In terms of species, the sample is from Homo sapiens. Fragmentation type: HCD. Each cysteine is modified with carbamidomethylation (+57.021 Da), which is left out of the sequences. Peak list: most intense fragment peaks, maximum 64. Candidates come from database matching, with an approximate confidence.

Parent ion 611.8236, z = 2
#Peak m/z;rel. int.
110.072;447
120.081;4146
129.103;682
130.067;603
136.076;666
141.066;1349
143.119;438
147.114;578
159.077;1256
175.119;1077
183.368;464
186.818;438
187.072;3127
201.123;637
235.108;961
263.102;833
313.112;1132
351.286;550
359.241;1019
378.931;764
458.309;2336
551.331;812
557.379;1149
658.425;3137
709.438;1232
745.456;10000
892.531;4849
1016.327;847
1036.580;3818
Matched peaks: 175.119 [y1] | 359.241 [y3] | 458.309 [y4] | 557.379 [y5] | 658.425 [y6] | 745.456 [y7] | 892.531 [y8] | 1036.580 [y10] | 187.072 [b2] | 313.112 [b4-H2O] | 159.077 [a2] | 201.123 [int TV] | 235.108 [int SF] | 120.081 [immonium F]
Match: GEGSFSTVVLAR
Conf.: firm
Molecular formula: C53H87N15O18
Monoisotopic mass: 1221.6354 Da
Mass error: -2.2 ppm
Share of listed intensity explained: 78%
Bonds covered: 8 of 11
Precursor neutral mass: 1221.633 Da
Order not shown by the fragments: G1-E2, G3-S4, L10-A11